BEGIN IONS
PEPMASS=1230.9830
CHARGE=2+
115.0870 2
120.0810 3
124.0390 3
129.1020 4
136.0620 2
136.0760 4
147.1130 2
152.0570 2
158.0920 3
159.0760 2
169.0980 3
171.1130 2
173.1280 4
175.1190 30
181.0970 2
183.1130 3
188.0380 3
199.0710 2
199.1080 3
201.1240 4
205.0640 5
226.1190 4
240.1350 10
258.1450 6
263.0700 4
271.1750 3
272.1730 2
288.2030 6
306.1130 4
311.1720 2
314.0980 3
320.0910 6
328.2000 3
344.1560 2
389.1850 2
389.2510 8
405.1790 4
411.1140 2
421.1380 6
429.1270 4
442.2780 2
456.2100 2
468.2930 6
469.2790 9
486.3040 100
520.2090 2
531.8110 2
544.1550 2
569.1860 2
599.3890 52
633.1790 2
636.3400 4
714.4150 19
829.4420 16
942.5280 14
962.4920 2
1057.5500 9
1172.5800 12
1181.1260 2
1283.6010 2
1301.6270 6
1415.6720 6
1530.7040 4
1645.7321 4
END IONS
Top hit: VTGM[Oxidation]DS[Phospho]EDDNEDDLDDLPTLR 99%
Explained intensity: 84%
Bond coverage: 18 of 20
Protein match: SYO1-like TPR repeats domain-containing protein (NCU07714, Q7S9J2)
Location: 397-417
Taxon: Neurospora crassa
Order not shown by the fragments: V1-T2, S6-E7
Identified fragments: [(158.0920, "y1-NH3"), (159.0760, "internal TG"), (171.1130, "internal PT-CO"), (173.1280, "a2"), (175.1190, "y1"), (181.0970, "internal PT-H2O"), (183.1130, "b2-H2O"), (199.1080, "internal PT"), (201.1240, "b2"), (205.0640, "internal GM[Oxidation]"), (240.1350, "b3-H2O"), (258.1450, "b3"), (263.0700, "internal M[Oxidation]D"), (271.1750, "y2-NH3"), (288.2030, "y2"), (306.1130, "internal TGM[Oxidation]"), (320.0910, "internal GM[Oxidation]D"), (389.2510, "y3"), (405.1790, "b4"), (421.1380, "internal TGM[Oxidation]D"), (456.2100, "b5-CH4SO"), (468.2930, "y4-H2O"), (469.2790, "y4-NH3"), (486.3040, "y4"), (520.2090, "b5"), (599.3890, "y5"), (714.4150, "y6"), (829.4420, "y7"), (942.5280, "y8"), (1057.5500, "y9"), (1172.5800, "y10"), (1283.6010, "y11-H2O"), (1301.6270, "y11"), (1415.6720, "y12"), (1530.7040, "y13"), (1645.7321, "y14")]

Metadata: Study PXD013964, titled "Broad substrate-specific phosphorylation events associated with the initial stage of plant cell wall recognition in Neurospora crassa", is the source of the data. Sample organism: Neurospora crassa. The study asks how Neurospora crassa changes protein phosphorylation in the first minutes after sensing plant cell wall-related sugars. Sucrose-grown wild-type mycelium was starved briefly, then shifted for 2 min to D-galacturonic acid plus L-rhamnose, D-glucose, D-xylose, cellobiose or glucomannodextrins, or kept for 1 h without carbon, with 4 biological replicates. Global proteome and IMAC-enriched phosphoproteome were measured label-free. Recorded for this sample: strain: FGSC 2489; genotype: wild type; medium: Vogel's salts, pre-grown on 2% sucrose; treatment: cellobiose; dose: 0.5%; time: 2 minute; extract: IMAC phosphopeptide enrichment. Enzyme used for proteolysis: trypsin. Measurements were performed with Q Exactive as the instrument.